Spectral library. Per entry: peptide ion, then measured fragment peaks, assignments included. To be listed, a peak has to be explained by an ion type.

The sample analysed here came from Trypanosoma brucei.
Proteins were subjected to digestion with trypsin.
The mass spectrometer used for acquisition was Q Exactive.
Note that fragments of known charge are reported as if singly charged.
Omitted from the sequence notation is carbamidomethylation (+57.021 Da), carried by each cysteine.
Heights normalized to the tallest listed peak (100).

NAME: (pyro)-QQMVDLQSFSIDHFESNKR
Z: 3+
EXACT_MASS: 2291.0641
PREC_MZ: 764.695
M/Z	Intensity	label
101.072	10.9	imm(Q)
104.053	30.5	imm(M)
110.072	15.8	imm(H)
120.081	22.8	imm(F)
173.129	25.1	internal SI-CO
175.120	24.7	y1
201.124	15.3	internal SI
212.104	12.3	a2
216.098	10.4	internal QS
229.119	7.1	internal DL
240.098	36.4	b2
343.144	10.3	a3
346.143	12.3	internal MVD
371.139	65.4	b3
442.214	10.0	a4
470.208	12.7	b4
585.234	11.0	b5
633.336	6.8	y5
690.337	6.8	y11++
797.886	10.3	y13++
917.460	31.7	y7
1032.486	23.7	y8
1232.612	28.1	y10
1448.688	6.7	y12-H2O
1466.702	56.7	y12
1577.744	48.9	y13-NH3
1707.845	40.5	y14
1804.856	30.6	y15-H2O
1822.876	100.0	y15
END
Chance of being right: 0.99

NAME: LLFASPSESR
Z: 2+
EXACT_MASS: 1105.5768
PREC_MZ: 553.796
M/Z	Intensity	label
102.056	12.9	imm(E)
120.081	96.5	imm(F)
158.092	7.0	y1-NH3
175.119	27.0	y1
199.181	60.4	a2
227.176	32.3	b2
262.151	14.9	y2
575.279	41.7	y5
644.300	9.8	y6-H2O
662.311	44.3	y6
733.349	48.4	y7
880.416	100.0	y8
END
Chance of being right: 0.99

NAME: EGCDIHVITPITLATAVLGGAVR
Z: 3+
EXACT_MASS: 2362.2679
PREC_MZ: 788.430
M/Z	Intensity	label
171.113	4.6	internal AV
173.092	5.6	internal AT
175.119	17.2	y1
183.150	10.0	internal PI-CO
187.144	8.9	internal IT-CO
211.145	6.0	internal PI
215.140	7.9	internal IT
257.162	2.9	y2-NH3
274.187	4.1	y2
285.156	4.0	internal GGAV
294.182	29.5	internal ITP-H2O
312.192	8.8	internal ITP
402.246	19.7	y4
459.268	100.0	y5
572.354	50.2	y6
618.310	4.3	b11++
618.805	5.1	b11++ M+1
671.421	57.5	y7
712.272	5.1	b6
725.378	3.6	b13++
742.457	36.5	y8
837.931	8.5	b16-H2O++
843.506	61.4	y9
906.409	4.5	b8-H2O
914.543	31.6	y10
924.423	19.4	b8
1007.465	22.2	b9-H2O
1025.472	38.4	b9
1027.623	4.5	y11
1110.669	2.7	y12-H2O
1122.531	9.1	b10
1128.669	4.2	y12
1235.601	13.7	b11
1318.649	61.4	b12-H2O
1336.656	29.4	b12
1431.730	29.9	b13-H2O
1520.779	6.9	b14
1603.817	22.2	b15-H2O
END
Chance of being right: 0.99

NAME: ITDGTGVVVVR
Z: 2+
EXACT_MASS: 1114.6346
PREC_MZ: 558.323
M/Z	Intensity	label
158.093	4.3	y1-NH3
159.077	2.9	internal GT
175.119	27.0	y1
187.144	40.2	a2
197.129	11.4	b2-H2O
215.139	25.9	b2
217.082	8.0	internal TD
256.093	2.7	internal TDG-H2O
274.104	3.6	internal TDG
274.187	5.4	y2
312.155	3.9	b3-H2O
373.256	5.5	y3
472.326	16.1	y4
492.778	3.3	y10-H2O++
571.392	6.5	y5
628.415	33.6	y6
729.464	11.0	y7
768.468	4.6	y8-H2O
786.484	52.1	y8
883.495	11.8	y9-H2O
901.512	100.0	y9
1002.559	47.6	y10
END
Chance of being right: 0.99